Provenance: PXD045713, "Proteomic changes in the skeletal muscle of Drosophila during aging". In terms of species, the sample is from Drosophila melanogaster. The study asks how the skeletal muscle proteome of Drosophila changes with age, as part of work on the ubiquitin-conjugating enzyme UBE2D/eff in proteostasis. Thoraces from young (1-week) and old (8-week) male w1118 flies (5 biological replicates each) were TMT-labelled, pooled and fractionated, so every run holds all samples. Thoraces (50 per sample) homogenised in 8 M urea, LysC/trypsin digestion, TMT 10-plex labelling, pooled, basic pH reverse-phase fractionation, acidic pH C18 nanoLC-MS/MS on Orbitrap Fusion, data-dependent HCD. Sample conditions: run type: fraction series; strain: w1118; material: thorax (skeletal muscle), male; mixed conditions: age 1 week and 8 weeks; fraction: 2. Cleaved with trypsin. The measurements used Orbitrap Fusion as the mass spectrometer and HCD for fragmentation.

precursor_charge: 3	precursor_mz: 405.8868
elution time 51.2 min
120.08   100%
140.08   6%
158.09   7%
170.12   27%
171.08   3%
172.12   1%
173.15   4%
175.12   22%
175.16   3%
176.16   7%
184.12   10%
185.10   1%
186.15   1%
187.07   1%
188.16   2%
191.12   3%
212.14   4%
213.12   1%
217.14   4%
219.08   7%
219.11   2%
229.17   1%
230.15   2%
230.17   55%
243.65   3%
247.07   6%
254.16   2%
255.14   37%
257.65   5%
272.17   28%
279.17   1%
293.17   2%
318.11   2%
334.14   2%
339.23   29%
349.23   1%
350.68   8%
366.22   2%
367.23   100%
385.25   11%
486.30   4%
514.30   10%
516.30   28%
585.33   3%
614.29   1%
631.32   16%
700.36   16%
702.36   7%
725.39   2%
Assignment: (tmt)-HFADMLPR [99%]
Calculated monoisotopic mass: 1214.6433 Da
Error: -3.9 ppm
Intensity explained: 87%
Backbone bonds with an ion: 7 of 7
Protein: FI07923p (Karybeta3, Q9VN44)
Position in protein: 212-219
Precursor neutral mass: 1214.639 Da
Fragment assignments: 120.08 is imm(F), 158.09 is y1-17, 175.12 is y1, 184.12 is b1^2, 187.07 is int(AD), 191.12 is int(FA-28), 219.08 is int(DM-28), 219.11 is int(FA), 230.17 is cleaved tag, 247.07 is int(DM), 254.16 is y2-18, 255.14 is y2-17, 257.65 is b2^2, 272.17 is y2, 293.17 is b3^2, 318.11 is int(ADM), 334.14 is int(FAD), 339.23 is a1, 350.68 is b4^2, 367.23 is b1, 385.25 is y3, 486.30 is a2, 514.30 is b2, 516.30 is y4, 585.33 is b3, 614.29 is y5-17, 631.32 is y5, 700.36 is b4, 702.36 is y6